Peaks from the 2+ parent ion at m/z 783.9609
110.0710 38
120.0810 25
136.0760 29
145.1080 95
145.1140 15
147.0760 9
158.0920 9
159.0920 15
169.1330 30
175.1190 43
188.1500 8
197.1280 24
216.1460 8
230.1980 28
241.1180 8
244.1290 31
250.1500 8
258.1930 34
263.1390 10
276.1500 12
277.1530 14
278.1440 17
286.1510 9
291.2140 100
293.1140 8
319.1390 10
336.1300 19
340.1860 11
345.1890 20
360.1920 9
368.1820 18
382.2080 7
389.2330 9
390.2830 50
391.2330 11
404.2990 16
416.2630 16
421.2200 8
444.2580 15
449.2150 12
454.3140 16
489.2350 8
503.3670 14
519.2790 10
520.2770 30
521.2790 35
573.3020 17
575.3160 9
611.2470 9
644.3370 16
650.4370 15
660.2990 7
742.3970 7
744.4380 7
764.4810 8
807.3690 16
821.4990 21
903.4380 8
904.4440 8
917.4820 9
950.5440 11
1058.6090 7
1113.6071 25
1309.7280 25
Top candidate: (itraq4)-LPVYEGNFIVK(itraq4) (0.99)
Mods: an iTRAQ 4-plex tag on the N-terminus and an iTRAQ 4-plex tag on K11
Molecular formula: C70[13C]6H119N15[15N]2O18
Calculated monoisotopic mass: 1565.9061 Da
Precursor error: +0.7 ppm
Share of listed intensity explained: 45%
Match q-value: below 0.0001
Source protein: Lysosomal alpha-mannosidase (Man2b1, O09159)
Residues: 528-538
Taxon: Mus musculus
Observed mass: 1565.907 Da
What each peak is: 291.2140 [y1 +K(itraq4)], 390.2830 [y2 +V], 503.3670 [y3 +I], 650.4370 [y4 +F], 764.4810 [y5 +N], 821.4990 [y6 +G], 950.5440 [y7 +E], 1113.6071 [y8 +Y], 1309.7280 [y10 +PV], 258.1930 [b1 +(itraq4)-L], 454.3140 [b3 +PV], 917.4820 [b7], 230.1980 [a1], 319.1390 [int(GNF)], 360.1920 [int(PVY)], 489.2350 [int(PVYE)], 660.2990 [int(PVYEGN)], 120.0810 [imm F], 136.0760 [imm Y], 145.1080 [cleaved tag]

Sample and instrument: The origin of the sample is Mus musculus. Conditions of this sample: material: sperm; itraq mix: Cmtm4 knockout and wild type. Protein cleavage by trypsin. Analysis was carried out on Q Exactive.